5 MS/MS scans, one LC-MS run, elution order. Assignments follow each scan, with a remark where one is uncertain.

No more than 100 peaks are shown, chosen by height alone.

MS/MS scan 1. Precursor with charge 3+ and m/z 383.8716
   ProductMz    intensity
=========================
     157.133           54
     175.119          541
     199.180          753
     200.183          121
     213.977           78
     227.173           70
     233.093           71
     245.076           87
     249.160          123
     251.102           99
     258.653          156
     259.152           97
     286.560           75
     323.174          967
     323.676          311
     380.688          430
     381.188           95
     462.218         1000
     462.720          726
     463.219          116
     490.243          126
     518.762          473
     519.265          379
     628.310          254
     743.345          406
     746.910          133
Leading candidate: IIYN(deam)ENARR - high, 99%
Modifications: deamidation on N4
Theoretical neutral mass: 1148.5938 Da
Precursor error: -0.7 ppm
Neutral mass: 1148.593 Da
Matched peaks: y7^2 = 462.22 | y5^2 = 323.17 | a2 = 199.18 | y7^2 M+1 = 462.72 | y1 = 175.12 | y8^2 = 518.76 | y6^2 = 380.69 | y6-NH3 = 743.35 | y8^2 M+1 = 519.27 | y5^2 M+1 = 323.68 | y5-NH3 = 628.31 | y4^2 = 258.65 | a2 M+1 = 200.18 | y7^2 M+2 = 463.22 | y4^2 M+1 = 259.15 | y6^2 M+1 = 381.19 | internal N(deam)E = 245.08 | b2 = 227.17

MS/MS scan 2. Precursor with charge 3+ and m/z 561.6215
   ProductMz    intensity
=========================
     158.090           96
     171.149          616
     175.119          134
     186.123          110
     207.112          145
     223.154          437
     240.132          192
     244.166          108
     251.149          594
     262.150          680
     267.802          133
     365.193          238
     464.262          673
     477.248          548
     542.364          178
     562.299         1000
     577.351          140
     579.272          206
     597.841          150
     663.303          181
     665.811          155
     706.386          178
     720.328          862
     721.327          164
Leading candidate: HLNVIEEKGADC(pam)GVK - medium, 70%; or something unlisted - very low, 30%
Neutral mass: 1681.843 Da
Matched peaks: y7 = 720.33 | b4 = 464.26 | b2 = 251.15 | y4 = 477.25 | a2 = 223.15 | b3 = 365.19 | b6 = 706.39 | y7 M+1 = 721.33 | b5 = 577.35 | internal KG = 186.12

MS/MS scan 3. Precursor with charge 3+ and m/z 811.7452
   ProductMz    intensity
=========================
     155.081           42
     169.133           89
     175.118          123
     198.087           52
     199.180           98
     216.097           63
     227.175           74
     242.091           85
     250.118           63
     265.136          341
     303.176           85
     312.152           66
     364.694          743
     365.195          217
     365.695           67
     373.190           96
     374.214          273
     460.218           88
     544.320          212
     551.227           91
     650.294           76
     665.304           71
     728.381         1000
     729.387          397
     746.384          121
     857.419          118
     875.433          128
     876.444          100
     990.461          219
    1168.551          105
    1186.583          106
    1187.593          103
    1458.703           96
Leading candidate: LINYC(cam)LVVGGTGPVDEW(ox)GIAGAR - low, 40%; or something unlisted - low, 60%
Neutral mass: 2432.214 Da
Matched peaks: y4 = 374.21 | y9 = 990.46 | y6 = 544.32 | y8 = 875.43 | y1 = 175.12 | y7 = 746.38 | y8-H2O = 857.42 | y11 = 1186.58 | y11 M+1 = 1187.59 | y8 M+1 = 876.44 | a2 = 199.18 | internal C(cam)LV = 373.19 | y15 = 1458.70 | internal INYC(cam) = 551.23 | y3 = 303.18 | b2 = 227.18 | internal PVD = 312.15 | internal GGT = 216.10 | internal GGT-H2O = 198.09

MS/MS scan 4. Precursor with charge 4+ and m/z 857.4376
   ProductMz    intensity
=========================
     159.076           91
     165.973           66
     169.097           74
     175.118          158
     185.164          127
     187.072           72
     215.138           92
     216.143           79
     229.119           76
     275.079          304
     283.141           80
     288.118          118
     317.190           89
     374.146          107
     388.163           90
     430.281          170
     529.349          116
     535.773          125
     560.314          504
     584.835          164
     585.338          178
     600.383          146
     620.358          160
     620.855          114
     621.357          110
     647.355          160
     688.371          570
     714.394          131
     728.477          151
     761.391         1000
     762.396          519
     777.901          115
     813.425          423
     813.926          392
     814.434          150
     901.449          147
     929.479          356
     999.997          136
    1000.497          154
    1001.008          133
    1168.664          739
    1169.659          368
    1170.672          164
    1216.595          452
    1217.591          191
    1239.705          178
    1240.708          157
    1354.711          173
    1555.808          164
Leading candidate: unknown
Neutral mass: 3425.721 Da

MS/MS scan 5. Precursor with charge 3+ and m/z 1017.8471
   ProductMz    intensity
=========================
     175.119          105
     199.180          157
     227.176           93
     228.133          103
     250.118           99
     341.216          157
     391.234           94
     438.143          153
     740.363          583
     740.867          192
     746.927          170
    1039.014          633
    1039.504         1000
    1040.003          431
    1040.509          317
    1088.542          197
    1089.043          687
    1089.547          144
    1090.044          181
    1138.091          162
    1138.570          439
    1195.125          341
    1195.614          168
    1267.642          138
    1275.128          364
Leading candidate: LINYC(cam)LVVGGTGPLDEW(ox)GIAGQREVYR - very low, 30%; or something unlisted - medium, 70%
Neutral mass: 3050.519 Da
Matched peaks: y19^2 = 1039.01 | y12^2 = 740.36 | y20^2 = 1088.54 | y12^2 M+1 = 740.87 | y21^2 = 1138.09 | b3 = 341.22 | a2 = 199.18 | internal NYC(cam) = 438.14 | y1 = 175.12 | b2 = 227.18

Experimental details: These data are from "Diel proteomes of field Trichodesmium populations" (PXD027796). Conditions of this sample: organism: Trichodesmium; material: colonies of mixed morphology; setting: open ocean surface, subtropical Atlantic; extract: SDS protein extract, tryptic digest. The enzyme used for digestion was trypsin. The data come from Q Exactive HF.